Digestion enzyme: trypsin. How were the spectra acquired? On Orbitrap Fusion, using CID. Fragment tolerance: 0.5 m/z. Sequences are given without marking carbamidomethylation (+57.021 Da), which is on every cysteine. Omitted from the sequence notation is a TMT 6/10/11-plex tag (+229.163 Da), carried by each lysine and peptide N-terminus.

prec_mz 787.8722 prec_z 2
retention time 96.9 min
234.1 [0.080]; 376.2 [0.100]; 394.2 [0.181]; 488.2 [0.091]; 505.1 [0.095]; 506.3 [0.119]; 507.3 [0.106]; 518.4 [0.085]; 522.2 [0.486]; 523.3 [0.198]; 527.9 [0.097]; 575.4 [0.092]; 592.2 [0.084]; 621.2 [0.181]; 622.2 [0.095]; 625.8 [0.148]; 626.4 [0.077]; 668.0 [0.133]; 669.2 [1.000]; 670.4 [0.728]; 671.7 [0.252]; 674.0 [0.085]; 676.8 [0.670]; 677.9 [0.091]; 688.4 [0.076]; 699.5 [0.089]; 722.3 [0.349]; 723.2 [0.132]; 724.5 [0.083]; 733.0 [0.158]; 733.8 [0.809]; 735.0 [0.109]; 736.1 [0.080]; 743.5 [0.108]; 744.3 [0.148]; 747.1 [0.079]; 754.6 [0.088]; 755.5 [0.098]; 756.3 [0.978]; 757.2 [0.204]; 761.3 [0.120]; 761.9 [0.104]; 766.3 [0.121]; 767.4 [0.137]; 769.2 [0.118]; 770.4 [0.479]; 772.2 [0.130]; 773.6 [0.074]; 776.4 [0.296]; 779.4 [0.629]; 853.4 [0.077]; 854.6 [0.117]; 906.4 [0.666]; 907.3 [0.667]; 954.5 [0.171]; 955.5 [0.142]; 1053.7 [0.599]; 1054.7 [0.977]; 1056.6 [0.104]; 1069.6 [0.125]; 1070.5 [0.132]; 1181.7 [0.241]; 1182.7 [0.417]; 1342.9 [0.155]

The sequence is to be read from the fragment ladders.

Neutral mass 1573.730 Da (precursor m/z 787.8722, 2+).

For the y series, read from the C-terminus and start from water plus a proton (19.018):
y2 234.1: +215.1 = a gap that could be N + T, or Q + S
y3 394.2: +160.1 = C(+57.02)
y4 522.2: +128.0 = Q
y5 621.2: +99.0 = V
y6 722.3: +101.1 = T
y8 906.4: +184.1 = a gap that could be A + L/I, or P + S
y9 1069.6: +163.2 = Y
Final y -> MH+: 505.1 = a gap that could be E + F, or E + M(+15.99), or L/I + Y, after taking off the terminal +229.16

b series, reading in from the N-terminus, initial value a proton (1.007):
b2 506.3: +505.3 = a gap that could be E + F, or E + M(+15.99), or L/I + Y, after taking off the terminal +229.16
b3 669.2: +162.9 = Y
b4 766.3: +97.1 = P
b5 853.4: +87.1 = S
b6 954.5: +101.1 = T
b7 1053.7: +99.2 = V
b8 1181.7: +128.0 = Q
From: last b ion; to: whole peptide (MH+ - H2O); difference: 375.0 = unidentified residues

Sequence with mass gaps: <gap 505.3>YPSTVQC<gap 215.1>.

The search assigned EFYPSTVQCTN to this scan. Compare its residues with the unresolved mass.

Gap 505.3 -> [+229.1629]-EF (505.274)
Gap 215.1 -> TN (215.091)
Calculated mass 1573.729 Da; observed 1573.730 Da.

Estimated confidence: secure, 99%
Marked peaks:
669.2 → b3
906.4 → y8
779.4 → p-H2O 2+
1053.7 → b7
522.2 → y4
722.3 → y6
1181.7 → b8
523.3 → y4 iso1
394.2 → y3
621.2 → y5
954.5 → b6
723.2 → y6 iso1
1069.6 → y9
766.3 → b4
506.3 → b2
505.1 → y4-NH3
622.2 → y5 iso1
488.2 → b2-H2O
234.1 → y2
853.4 → b5